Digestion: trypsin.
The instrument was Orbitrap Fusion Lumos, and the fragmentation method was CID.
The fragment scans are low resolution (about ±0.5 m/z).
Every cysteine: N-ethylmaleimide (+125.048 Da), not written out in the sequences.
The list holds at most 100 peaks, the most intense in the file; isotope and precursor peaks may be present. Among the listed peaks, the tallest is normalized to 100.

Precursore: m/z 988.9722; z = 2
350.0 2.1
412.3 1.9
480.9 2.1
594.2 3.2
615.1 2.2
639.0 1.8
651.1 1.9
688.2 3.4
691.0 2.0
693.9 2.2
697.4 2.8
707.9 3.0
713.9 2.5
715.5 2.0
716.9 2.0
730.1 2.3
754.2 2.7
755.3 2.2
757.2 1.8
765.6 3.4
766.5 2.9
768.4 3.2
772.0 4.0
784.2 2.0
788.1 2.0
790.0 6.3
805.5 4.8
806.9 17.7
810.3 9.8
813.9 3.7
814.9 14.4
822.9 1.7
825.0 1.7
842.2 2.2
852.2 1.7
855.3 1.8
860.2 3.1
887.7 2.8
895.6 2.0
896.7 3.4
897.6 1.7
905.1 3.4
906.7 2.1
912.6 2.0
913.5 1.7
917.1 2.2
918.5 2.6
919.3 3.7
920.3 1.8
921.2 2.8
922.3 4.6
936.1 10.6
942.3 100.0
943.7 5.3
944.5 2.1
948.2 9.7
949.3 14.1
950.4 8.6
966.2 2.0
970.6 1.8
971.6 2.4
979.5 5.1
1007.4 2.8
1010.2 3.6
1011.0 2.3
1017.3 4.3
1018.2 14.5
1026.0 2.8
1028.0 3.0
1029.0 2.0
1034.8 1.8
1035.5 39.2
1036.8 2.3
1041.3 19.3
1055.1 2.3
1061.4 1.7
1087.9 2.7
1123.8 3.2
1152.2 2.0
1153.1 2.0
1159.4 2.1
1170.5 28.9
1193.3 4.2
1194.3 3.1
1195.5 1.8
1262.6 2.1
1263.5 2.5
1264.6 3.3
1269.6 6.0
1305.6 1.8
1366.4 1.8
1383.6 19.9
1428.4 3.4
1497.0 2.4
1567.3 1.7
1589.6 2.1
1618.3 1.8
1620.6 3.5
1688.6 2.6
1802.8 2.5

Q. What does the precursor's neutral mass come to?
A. 1975.930 Da, the result of (m/z minus 1.00728) times 2.

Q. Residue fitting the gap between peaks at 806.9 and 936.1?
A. The match is glutamate (E): gap 129.2, residue mass 129.0.

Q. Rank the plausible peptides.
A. MDYAINVEVPDDNIVNR
Assignment confidence: 0.99

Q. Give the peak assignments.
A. 480.9 is b4, 594.2 is b5, 615.1 is y5, 730.1 is y6, 806.9 is b7, 919.3 is b8-NH3, 920.3 is b8-NH3 M+1, 936.1 is b8, 942.3 is y8, 1017.3 is b9-H2O, 1018.2 is b9-NH3, 1035.5 is b9, 1041.3 is y9, 1170.5 is y10, 1269.6 is y11, 1383.6 is y12, 1589.6 is b14, 1688.6 is b15, 1802.8 is b16